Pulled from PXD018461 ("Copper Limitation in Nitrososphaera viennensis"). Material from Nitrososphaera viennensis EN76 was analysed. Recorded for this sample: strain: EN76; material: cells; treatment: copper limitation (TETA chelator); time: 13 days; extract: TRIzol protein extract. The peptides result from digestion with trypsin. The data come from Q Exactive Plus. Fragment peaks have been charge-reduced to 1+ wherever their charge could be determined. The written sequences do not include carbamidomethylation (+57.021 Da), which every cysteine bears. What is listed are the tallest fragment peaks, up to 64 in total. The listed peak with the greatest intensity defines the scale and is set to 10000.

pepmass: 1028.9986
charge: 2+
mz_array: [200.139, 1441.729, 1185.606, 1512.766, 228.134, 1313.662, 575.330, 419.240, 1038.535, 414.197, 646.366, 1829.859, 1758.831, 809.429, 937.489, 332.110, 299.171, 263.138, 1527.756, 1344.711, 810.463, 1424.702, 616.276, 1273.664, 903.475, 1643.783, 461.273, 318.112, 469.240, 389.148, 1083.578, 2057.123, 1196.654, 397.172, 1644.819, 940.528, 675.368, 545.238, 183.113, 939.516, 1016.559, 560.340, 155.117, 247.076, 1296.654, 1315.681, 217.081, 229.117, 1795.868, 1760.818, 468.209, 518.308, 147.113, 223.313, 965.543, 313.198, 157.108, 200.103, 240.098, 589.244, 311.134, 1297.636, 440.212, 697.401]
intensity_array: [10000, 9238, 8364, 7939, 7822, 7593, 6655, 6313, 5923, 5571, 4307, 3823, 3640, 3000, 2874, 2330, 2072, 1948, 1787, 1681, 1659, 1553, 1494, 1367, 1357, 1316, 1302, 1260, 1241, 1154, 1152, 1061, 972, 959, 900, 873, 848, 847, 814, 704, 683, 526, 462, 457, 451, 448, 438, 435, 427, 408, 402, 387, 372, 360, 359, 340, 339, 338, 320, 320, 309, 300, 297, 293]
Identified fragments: 263.138 = y2+, 419.240 = y3+, 518.308 = y4+, 575.330 = y5+, 646.366 = y6+, 809.429 = y7+, 937.489 = y8+, 1038.535 = y9+, 1185.606 = y10+, 1313.662 = y11+, 1441.729 = y12+, 1512.766 = y13+, 1758.831 = y15+, 1829.859 = y16+, 228.134 = b2+, 299.171 = b3+, 414.197 = b4+, 545.238 = b5+, 616.276 = b6+, 1424.702 = y12-NH3+, 397.172 = b4-NH3+, 200.139 = a2+, 200.103 = int AQ, 247.076 = int DM, 313.198 = int GVR, 318.112 = int ADM, 389.148 = int ADMA
Proposed peptide: NIADMAQQFTQYAGVRPF, probability 0.99
Modifications: none
Molecular formula: C92H137N25O27S
Precursor mass error: -0.5 ppm
Intensity explained: 78%
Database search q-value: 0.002
From protein: Proteasome subunit alpha (psmA1, A0A060HMB0)
Measured neutral mass: 2055.983 Da
Residues whose order the peaks leave open: N1-I2, P17-F18